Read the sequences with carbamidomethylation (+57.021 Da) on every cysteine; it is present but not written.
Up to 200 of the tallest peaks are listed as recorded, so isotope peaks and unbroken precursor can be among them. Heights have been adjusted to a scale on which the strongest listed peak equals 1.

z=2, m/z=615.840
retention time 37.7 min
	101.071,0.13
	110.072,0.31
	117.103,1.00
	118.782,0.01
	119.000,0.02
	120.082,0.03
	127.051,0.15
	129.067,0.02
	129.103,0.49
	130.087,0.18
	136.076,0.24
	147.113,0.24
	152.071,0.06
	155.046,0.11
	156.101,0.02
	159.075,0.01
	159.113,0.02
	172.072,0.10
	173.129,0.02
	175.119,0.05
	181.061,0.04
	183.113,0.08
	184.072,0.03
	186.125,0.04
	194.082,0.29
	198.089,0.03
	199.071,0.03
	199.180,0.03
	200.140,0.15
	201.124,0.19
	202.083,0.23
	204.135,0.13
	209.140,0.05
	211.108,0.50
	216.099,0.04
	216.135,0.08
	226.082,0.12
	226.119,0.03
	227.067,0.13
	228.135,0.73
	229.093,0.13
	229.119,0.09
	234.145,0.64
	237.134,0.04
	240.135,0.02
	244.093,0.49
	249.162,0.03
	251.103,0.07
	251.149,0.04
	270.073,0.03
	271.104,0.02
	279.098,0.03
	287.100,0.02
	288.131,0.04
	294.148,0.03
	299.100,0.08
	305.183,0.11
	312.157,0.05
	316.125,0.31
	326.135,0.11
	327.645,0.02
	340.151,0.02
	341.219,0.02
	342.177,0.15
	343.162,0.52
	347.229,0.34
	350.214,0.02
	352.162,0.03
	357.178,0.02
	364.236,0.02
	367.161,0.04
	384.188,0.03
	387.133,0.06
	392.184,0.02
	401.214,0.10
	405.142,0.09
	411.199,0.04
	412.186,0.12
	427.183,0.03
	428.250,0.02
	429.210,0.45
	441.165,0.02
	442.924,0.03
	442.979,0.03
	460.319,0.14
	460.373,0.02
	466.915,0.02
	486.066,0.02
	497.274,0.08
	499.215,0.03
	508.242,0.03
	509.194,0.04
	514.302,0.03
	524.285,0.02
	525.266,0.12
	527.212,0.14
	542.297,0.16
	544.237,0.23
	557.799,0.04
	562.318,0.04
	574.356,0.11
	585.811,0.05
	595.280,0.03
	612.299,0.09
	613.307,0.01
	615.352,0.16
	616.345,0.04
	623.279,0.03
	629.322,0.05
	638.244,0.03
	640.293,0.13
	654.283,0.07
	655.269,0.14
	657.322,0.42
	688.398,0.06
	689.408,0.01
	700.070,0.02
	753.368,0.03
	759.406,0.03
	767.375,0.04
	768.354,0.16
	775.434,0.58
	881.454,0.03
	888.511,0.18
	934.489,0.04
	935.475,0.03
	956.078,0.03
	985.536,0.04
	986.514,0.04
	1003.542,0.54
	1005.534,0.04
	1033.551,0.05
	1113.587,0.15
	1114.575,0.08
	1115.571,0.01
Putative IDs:
1) VQDISNNLISK	99%
Theoretical neutral mass: 1229.6616 Da
Neutral mass: 1229.665 Da
Residues whose order the peaks leave open: V1-Q2
Fragment assignments:
101.071 → immonium Q
129.103 → y1-H2O
130.087 → y1-NH3
147.113 → y1
173.129 → IS-CO internal
183.113 → IS-H2O internal
184.072 → SN-H2O internal
200.140 → a2
201.124 → IS internal
202.083 → SN internal
211.108 → b2-NH3
216.099 → QD-CO internal
216.135 → y2-H2O
228.135 → b2
229.093 → NN internal
229.119 → DI internal
234.145 → y2
244.093 → QD internal
316.125 → SNN internal
326.135 → b3-NH3
341.219 → NLI internal
342.177 → NNL internal
343.162 → b3
347.229 → y3
357.178 → QDI internal
428.250 → NLIS internal
429.210 → ISNN internal
460.319 → y4
525.266 → b5-H2O
574.356 → y5
629.322 → a6
640.293 → b6-NH3
657.322 → b6
688.398 → y6
775.434 → y7
888.511 → y8
985.536 → y9-H2O
986.514 → y9-NH3
1003.542 → y9
1113.587 → y10-H2O
1114.575 → y10-NH3
1115.571 → y10-NH3 iso1

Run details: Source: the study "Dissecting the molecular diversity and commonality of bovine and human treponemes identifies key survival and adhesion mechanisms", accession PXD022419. Recorded for this sample: material: cell pellet. Enzyme: trypsin. Instrument used: Q Exactive.